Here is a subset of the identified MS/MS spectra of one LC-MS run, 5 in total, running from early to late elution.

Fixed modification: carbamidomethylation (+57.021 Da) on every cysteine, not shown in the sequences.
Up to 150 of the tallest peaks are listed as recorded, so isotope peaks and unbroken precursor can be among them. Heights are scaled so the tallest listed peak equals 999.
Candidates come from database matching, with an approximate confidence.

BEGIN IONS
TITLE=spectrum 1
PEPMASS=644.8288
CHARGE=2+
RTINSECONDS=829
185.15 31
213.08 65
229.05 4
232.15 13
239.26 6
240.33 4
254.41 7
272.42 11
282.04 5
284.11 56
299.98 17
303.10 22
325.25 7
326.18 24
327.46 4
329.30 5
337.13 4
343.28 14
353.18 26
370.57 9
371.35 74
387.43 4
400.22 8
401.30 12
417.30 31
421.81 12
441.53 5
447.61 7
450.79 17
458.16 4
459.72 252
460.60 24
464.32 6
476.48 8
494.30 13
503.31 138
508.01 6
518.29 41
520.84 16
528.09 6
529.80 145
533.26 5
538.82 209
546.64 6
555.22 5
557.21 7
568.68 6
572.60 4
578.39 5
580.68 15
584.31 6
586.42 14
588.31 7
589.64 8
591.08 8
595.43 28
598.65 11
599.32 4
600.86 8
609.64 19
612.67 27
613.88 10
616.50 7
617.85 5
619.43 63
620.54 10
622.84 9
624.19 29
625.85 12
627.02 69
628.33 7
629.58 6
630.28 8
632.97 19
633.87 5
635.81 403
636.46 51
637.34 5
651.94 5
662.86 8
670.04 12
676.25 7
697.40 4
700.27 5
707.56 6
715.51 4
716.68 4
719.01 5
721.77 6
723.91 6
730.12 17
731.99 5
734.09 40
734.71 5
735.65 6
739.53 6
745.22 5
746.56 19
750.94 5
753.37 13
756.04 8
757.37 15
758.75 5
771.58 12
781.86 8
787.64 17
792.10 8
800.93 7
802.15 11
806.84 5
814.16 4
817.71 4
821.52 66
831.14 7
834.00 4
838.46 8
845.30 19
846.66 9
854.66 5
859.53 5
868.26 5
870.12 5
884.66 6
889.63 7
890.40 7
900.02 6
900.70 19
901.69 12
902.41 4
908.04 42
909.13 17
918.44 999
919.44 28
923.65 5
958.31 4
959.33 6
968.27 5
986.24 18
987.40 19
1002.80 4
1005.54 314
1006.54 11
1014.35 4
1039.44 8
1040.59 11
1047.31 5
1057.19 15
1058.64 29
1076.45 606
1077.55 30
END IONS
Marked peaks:
303.10	y3
417.30	y4
518.29	y5
619.43	y6
821.52	y8
918.44	y9
459.72	y9++
1005.54	y10
503.31	y10++
1076.45	y11
538.82	y11++
595.43	y12++
213.08	b2
284.11	b3
371.35	b4
1058.64	y11-H2O
529.80	y11-H2O++
353.18	b4-H2O
185.15	a2
635.81	precursor-H2O++
620.54	y6 M+1
919.44	y9 M+1
1006.54	y10 M+1
1077.55	y11 M+1
Putative peptide: VIASPSDTTNAGR
Reliability: 99%

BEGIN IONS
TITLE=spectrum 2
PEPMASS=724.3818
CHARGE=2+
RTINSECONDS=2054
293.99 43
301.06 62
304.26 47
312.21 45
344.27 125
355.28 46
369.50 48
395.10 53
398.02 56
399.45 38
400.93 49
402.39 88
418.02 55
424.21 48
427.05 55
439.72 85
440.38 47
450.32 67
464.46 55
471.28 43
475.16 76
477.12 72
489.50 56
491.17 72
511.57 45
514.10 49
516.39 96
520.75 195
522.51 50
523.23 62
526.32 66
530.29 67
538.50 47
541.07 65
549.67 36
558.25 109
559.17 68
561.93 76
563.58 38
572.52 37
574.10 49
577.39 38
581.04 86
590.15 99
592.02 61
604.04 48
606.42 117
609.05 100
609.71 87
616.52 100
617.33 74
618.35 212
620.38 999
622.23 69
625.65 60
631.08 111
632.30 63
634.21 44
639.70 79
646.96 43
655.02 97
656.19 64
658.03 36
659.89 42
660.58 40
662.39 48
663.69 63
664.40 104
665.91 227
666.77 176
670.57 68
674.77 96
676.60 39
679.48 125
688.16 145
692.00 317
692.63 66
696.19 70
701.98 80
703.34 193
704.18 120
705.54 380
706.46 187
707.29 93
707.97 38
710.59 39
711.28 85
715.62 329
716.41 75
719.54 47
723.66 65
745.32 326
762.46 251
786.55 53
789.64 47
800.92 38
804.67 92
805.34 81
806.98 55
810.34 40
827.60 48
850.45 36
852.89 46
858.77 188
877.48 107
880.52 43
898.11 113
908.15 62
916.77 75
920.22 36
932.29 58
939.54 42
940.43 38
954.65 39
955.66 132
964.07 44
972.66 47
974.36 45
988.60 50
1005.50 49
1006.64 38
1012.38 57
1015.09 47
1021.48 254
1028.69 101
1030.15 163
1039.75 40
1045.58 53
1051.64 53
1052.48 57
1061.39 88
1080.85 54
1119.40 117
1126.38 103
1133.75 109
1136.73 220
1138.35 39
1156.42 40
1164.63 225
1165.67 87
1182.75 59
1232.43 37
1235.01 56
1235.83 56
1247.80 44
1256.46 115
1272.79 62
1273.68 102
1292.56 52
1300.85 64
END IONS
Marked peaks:
516.39	y4
745.32	y6
1021.48	y8
618.35	y10++
674.77	y11++
312.21	b3
590.15	b5
703.34	b6
1273.68	b11
715.62	precursor-H2O++
Putative peptide: VLVDYLNDNNLR
Reliability: 99%

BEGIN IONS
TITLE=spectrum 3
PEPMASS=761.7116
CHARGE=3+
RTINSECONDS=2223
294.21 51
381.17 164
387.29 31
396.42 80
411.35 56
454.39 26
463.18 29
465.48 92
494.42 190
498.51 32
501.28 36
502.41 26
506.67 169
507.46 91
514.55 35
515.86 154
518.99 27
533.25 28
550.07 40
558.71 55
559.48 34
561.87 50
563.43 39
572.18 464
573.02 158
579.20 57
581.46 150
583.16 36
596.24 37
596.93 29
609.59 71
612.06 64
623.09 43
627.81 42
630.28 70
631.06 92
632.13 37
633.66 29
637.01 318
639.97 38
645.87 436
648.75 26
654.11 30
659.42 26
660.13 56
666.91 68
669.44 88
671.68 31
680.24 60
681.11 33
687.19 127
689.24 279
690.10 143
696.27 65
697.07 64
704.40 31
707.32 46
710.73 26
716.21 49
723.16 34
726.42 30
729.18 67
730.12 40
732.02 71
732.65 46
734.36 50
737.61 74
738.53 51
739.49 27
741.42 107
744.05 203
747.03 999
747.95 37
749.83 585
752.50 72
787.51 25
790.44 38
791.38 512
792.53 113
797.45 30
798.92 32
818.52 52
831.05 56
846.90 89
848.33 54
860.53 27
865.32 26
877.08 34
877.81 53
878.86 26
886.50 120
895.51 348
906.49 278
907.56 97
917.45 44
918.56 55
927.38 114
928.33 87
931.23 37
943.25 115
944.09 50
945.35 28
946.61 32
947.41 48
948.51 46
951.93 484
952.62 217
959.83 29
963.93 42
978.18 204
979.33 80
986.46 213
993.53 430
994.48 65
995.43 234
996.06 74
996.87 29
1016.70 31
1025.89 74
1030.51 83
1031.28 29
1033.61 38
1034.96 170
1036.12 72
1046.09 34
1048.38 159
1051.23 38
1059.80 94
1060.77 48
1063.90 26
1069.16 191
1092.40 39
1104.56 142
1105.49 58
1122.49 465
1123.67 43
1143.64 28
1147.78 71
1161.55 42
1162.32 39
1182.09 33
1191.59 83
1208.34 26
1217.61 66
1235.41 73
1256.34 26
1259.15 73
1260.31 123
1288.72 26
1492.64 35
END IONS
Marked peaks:
294.21	y2
381.17	y3
494.42	y4
791.38	y7
396.42	y7++
906.49	y8
993.53	y9
1122.49	y10
947.41	b8
1048.38	b9
1161.55	b10
581.46	b10++
645.87	b11++
689.24	b12++
1492.64	b13
747.03	b13++
895.51	b16++
951.93	b17++
995.43	b18++
1069.16	b19++
1030.51	b9-H2O
572.18	b10-H2O++
637.01	b11-H2O++
886.50	b16-H2O++
986.46	b18-H2O++
792.53	y7 M+1
907.56	y8 M+1
994.48	y9 M+1
1123.67	y10 M+1
Putative peptide: RVFDDVNTTLESDPAELSFK
Reliability: 99%

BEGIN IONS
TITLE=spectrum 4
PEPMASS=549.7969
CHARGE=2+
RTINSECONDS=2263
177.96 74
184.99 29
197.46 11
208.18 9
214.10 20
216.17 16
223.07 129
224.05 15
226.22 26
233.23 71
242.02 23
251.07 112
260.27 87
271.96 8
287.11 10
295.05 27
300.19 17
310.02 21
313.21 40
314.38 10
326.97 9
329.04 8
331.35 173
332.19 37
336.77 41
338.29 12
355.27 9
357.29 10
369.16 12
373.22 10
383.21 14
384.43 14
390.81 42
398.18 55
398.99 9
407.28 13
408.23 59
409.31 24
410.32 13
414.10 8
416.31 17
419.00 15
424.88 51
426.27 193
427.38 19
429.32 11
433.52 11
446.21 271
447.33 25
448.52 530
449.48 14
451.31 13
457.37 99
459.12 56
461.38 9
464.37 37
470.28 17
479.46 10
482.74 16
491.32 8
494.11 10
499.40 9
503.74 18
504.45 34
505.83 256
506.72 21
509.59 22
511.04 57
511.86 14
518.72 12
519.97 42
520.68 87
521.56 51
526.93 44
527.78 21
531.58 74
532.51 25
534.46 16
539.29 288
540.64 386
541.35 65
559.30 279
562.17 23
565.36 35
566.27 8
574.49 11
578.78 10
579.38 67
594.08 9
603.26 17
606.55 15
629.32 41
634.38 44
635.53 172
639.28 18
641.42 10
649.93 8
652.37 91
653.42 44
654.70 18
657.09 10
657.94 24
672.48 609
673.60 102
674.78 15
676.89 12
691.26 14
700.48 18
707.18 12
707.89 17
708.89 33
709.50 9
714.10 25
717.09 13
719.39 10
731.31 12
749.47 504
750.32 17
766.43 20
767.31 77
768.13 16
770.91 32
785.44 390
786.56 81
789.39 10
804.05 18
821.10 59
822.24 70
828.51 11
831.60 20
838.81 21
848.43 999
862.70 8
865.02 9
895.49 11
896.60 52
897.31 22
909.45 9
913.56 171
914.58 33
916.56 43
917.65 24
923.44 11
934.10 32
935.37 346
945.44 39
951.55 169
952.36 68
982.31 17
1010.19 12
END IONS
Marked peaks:
260.27	y2
520.68	y4
635.53	y5
749.47	y6
848.43	y7
935.37	y8
251.07	b2
464.37	b4
579.38	b5
233.23	b2-H2O
446.21	b4-H2O
562.17	b5-NH3
223.07	a2
540.64	precursor-H2O++
750.32	y6 M+1
Putative peptide: YSVNDFILK
Reliability: 99%

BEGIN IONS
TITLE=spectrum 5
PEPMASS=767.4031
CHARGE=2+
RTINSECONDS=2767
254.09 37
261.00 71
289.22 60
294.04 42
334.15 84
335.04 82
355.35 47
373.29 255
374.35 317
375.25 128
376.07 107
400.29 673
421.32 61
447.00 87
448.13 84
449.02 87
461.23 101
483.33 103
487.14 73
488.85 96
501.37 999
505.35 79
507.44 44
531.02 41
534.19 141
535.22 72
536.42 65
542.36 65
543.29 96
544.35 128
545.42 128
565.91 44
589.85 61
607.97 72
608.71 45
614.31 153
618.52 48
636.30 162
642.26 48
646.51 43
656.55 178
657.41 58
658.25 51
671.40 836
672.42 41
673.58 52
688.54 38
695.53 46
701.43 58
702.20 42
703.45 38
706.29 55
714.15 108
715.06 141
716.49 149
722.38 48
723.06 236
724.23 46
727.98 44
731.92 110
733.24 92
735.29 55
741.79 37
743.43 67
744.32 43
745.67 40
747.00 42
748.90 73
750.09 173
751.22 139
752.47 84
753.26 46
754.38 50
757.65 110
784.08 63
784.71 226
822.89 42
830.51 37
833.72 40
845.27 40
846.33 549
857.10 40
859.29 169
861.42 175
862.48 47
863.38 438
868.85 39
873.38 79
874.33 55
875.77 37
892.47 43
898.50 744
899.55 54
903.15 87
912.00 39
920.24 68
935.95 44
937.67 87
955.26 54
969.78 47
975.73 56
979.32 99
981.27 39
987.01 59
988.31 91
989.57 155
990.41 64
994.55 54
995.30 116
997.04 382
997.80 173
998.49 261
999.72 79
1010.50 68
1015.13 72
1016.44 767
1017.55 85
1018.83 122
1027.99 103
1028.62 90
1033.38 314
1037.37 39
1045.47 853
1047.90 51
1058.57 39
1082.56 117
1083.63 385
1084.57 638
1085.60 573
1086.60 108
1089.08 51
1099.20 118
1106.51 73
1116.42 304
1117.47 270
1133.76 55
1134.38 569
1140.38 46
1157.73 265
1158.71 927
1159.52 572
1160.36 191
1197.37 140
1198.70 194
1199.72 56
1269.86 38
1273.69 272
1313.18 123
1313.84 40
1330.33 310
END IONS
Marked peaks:
400.29	y4
501.37	y5
614.31	y6
671.40	y7
784.71	y8
898.50	y9
1045.47	y10
1158.71	y11
1273.69	y12
261.00	b2
636.30	b5
750.09	b6
863.38	b7
1033.38	b9
1134.38	b10
483.33	y5-H2O
1028.62	y10-NH3
733.24	b6-NH3
845.27	b7-H2O
1116.42	b10-H2O
461.23	a4
722.38	a6
672.42	y7 M+1
899.55	y9 M+1
1159.52	y11 M+1
Putative peptide: MEDLFNLGITPVGK
Reliability: 99%

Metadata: The study covers Acetobacterium wieringae and Anaerotignum neopropionicum DSM 3847. The study asks how a synthetic co-culture of the carboxydotrophic acetogen Acetobacterium wieringae strain JM and the propionigenic Anaerotignum neopropionicum converts carbon monoxide into propionate. Co-cultures grown on CO with acetate were sampled for proteomics at the acetogenic phase (day 4) and at later propionigenic phases (days 11 and 15); gel lanes were cut into slices and measured separately. The sample: strain: Acetobacterium wieringae strain JM + Anaerotignum neopropionicum DSM 3847; material: cell pellet; treatment: carbon monoxide with 20 mM acetate; medium: basal medium with 1 mM formate, 0.1 g/L yeast extract, 20 mM acetate, CO/N2/CO2 (50:30:20) headspace; time: day 15; extract: SDS lysate, in-gel trypsin digest; fraction: gel slice 2. The sample was digested using trypsin. The instrument in this experiment was LTQ Orbitrap; ions were fragmented by CID. Low-resolution MS/MS; allow 0.5 m/z on fragment masses.